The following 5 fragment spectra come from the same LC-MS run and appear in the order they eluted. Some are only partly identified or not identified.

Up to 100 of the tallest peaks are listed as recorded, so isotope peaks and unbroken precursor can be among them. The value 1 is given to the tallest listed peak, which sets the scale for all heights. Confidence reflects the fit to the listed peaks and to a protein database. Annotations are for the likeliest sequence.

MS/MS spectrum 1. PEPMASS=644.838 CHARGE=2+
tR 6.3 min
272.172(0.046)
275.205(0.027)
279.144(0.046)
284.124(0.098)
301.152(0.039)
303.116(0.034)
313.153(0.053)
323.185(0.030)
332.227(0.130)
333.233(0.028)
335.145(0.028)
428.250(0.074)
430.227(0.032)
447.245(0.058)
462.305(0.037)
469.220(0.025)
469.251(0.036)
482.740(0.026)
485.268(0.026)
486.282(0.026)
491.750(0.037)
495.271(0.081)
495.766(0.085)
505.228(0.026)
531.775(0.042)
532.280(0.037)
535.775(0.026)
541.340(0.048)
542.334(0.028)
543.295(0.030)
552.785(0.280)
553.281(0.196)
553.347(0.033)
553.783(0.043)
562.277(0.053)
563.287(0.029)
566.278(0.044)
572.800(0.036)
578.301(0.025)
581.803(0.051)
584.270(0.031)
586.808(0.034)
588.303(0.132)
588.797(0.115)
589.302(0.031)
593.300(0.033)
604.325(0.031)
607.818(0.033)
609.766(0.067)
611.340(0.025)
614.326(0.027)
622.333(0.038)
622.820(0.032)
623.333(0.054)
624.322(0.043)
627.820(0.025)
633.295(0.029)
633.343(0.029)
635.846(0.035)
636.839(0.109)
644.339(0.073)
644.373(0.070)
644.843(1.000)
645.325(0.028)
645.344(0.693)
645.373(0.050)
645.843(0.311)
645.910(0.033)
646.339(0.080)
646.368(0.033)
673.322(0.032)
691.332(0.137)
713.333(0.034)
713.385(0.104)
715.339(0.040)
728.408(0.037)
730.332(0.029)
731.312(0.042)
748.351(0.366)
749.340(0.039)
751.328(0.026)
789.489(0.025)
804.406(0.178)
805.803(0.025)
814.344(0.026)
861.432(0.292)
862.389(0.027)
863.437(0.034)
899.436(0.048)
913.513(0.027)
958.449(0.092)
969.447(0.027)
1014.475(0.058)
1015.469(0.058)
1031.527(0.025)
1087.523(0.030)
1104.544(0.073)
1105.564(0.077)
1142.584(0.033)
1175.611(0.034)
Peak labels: 275.205 y2 +KK, 748.351 y6, 861.432 y7 +I, 495.271 y8²⁺ +K, 1104.544 y9 +D, 552.785 y9²⁺, 1175.611 y10 +A, 588.303 y10²⁺, 428.250 b4, 541.340 b5 +I, 713.385 b6 +D[Carbamidomethyl], 899.436 b8 +AD, 1014.475 b9 +D, 1142.584 b10 +K, 730.332 y6-H2O, 731.312 y6-NH3, 1087.523 y9-NH3, 563.287 b10-NH3²⁺, 635.846 precursor-H2O²⁺, 644.843 precursor²⁺, 645.344 precursor²⁺+i, 645.843 precursor²⁺+2i, 646.339 precursor²⁺+3i
Candidate peptides: {"LADKID[Carbamidomethyl]ADDKK": "toss-up", "LADKIDADDK[Carbamidomethyl]K": "long shot", "LADKIDADD[Carbamidomethyl]KK": "long shot"}
Too few site-determining ions to place the modification firmly.

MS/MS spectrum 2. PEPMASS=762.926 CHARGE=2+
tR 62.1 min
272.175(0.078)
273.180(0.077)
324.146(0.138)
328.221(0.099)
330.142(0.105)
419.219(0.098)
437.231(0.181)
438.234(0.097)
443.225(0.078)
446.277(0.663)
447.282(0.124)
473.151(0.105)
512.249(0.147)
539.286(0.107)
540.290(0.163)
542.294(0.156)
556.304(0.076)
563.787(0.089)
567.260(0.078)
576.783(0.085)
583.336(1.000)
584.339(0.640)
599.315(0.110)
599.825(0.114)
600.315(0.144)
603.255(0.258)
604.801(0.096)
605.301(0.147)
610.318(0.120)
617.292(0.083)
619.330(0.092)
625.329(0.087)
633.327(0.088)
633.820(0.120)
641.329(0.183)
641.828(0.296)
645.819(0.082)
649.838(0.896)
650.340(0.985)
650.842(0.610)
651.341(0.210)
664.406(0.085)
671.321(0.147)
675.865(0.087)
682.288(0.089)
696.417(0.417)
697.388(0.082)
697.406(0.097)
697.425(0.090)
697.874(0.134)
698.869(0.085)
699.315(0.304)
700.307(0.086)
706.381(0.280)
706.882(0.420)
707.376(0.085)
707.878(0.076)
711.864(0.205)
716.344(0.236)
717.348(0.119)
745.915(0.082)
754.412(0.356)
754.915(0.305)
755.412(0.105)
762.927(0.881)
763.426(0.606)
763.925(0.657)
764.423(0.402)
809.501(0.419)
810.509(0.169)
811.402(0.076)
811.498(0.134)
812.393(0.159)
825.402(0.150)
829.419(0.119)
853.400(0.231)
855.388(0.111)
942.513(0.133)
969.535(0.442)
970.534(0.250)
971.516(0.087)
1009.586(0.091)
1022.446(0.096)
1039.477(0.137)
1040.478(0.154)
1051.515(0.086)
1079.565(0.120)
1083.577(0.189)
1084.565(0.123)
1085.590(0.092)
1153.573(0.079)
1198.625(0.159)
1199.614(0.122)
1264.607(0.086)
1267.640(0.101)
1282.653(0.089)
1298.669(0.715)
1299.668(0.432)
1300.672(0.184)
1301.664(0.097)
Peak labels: 446.277 y3 +WIK, 583.336 y4 +H, 696.417 y5 +L, 809.501 y6 +L, 969.535 y7 +C[Carbamidomethyl], 1083.577 y8 +N, 542.294 y8²⁺, 599.315 y9²⁺ +N, 1298.669 y10 +T, 649.838 y10²⁺, 706.381 y11²⁺ +I, 328.221 b3 +LIT, 556.304 b5 +NN, 716.344 b6 +C[Carbamidomethyl], 829.419 b7 +L, 942.513 b8 +L, 1079.565 b9 +H, 540.290 b9²⁺, 633.327 b10²⁺ +W, 641.329 y10-NH3²⁺, 697.388 y11-H2O²⁺, 697.874 y11-NH3²⁺, 539.286 b5-NH3, 699.315 b6-NH3, 811.402 b7-H2O, 812.393 b7-NH3, 754.412 precursor-NH3²⁺, 762.927 precursor²⁺, 324.146 HW internal, 330.142 TNN internal, 437.231 LHW internal, 443.225 ITNN internal, 438.234 LHW internal+i, 447.282 y3+i, 584.339 y4+i, 650.340 y10²⁺+i, 650.842 y10²⁺+2i, 651.341 y10²⁺+3i, 697.425 y5+i, 706.882 y11²⁺+i, 717.348 b6+i, 754.915 precursor-NH3²⁺+i, 755.412 precursor-NH3²⁺+2i, 763.426 precursor²⁺+i, 763.925 precursor²⁺+2i, 764.423 precursor²⁺+3i, 810.509 y6+i, 970.534 y7+i, 1299.668 y10+i, 1300.672 y10+2i
Candidate peptides: {"LITNNC[Carbamidomethyl]LLHWIK": "near certain"}
Modified residues: carbamidomethylation on C6
Bond coverage: 10 of 11
Cleavage: one end was not made by the enzyme

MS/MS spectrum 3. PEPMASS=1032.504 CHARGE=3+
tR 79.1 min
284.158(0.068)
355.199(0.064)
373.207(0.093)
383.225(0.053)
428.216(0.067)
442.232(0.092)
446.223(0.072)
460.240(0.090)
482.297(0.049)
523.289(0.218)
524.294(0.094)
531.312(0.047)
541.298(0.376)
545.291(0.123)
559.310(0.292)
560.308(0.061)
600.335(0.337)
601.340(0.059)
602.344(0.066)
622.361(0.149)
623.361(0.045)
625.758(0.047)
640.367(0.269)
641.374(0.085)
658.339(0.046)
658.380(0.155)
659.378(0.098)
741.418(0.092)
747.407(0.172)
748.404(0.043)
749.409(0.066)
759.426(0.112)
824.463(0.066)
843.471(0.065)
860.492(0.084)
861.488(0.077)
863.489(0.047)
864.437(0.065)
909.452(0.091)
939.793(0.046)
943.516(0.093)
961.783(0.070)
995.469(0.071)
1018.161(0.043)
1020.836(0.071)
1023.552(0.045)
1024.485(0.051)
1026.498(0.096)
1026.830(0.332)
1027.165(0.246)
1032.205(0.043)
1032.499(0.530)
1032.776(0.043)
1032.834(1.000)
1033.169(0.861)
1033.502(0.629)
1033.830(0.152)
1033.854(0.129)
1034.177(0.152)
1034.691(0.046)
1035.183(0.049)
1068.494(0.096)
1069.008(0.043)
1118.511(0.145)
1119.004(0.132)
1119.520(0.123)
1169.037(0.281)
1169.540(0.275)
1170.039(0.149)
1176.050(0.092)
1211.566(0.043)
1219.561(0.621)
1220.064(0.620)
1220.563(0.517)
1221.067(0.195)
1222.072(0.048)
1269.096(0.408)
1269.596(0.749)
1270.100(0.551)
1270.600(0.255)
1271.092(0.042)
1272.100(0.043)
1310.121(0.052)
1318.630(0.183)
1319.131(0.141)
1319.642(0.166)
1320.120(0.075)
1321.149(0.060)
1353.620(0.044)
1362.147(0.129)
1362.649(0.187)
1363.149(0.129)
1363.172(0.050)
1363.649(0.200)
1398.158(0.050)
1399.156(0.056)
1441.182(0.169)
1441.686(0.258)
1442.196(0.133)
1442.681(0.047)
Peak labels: -
Candidate peptides: none found

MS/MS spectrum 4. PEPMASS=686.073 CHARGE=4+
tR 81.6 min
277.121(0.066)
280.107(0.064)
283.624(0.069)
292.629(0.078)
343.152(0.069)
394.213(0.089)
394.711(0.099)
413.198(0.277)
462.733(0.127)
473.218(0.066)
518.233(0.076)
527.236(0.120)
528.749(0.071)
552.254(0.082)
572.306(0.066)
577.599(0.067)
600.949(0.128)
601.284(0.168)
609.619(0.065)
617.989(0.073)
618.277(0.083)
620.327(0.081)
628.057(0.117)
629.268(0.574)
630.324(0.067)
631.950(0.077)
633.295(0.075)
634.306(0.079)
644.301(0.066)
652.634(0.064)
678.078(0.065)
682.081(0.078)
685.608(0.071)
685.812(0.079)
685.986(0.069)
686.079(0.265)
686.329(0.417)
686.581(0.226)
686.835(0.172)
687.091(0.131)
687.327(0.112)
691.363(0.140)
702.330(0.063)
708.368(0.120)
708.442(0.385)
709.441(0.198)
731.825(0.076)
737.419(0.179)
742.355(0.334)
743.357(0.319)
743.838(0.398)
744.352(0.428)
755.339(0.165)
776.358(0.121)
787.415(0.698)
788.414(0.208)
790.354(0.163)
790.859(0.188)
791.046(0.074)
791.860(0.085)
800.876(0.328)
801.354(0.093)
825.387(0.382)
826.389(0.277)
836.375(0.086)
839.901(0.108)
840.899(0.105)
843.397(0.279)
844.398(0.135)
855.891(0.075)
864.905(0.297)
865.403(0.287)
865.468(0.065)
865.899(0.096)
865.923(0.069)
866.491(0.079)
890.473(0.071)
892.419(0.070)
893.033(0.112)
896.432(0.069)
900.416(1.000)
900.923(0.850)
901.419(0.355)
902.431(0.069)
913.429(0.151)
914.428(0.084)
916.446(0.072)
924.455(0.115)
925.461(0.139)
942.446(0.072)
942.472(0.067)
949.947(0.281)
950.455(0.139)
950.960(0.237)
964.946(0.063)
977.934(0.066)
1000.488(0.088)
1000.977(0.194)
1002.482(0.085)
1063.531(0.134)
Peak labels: -
Candidate peptides: unassigned

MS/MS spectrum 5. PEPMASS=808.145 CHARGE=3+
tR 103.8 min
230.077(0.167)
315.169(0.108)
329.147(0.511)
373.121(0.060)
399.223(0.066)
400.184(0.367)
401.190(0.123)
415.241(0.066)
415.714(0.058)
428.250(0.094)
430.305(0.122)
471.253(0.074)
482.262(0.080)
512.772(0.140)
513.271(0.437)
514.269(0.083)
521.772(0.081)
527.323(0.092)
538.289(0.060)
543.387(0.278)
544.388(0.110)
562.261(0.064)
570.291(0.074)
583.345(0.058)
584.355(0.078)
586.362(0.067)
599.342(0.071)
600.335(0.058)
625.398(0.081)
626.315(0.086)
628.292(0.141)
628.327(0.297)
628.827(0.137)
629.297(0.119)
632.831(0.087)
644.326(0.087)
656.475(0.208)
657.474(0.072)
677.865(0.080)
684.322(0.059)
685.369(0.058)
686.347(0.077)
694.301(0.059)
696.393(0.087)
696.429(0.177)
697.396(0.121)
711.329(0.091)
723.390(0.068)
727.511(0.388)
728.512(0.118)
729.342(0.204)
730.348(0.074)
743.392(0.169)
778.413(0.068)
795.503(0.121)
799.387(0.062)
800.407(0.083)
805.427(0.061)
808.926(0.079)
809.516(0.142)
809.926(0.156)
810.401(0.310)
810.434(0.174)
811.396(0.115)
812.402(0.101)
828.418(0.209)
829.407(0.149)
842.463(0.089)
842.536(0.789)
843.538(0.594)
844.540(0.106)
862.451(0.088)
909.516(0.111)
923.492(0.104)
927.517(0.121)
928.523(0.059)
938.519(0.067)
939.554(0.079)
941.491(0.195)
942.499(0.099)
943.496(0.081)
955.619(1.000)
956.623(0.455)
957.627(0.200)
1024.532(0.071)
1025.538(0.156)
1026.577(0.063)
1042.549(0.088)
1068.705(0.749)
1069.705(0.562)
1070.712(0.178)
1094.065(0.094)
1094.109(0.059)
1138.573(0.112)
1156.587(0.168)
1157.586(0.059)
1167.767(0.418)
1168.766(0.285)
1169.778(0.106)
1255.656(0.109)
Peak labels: -
Candidate peptides: no peptide assigned

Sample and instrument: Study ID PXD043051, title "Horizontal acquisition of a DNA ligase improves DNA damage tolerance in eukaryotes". organism=Adineta vaga. Conditions of this sample: material: whole animal soluble protein extract. Protease for the digest: trypsin. The measurements were made on timsTOF Pro.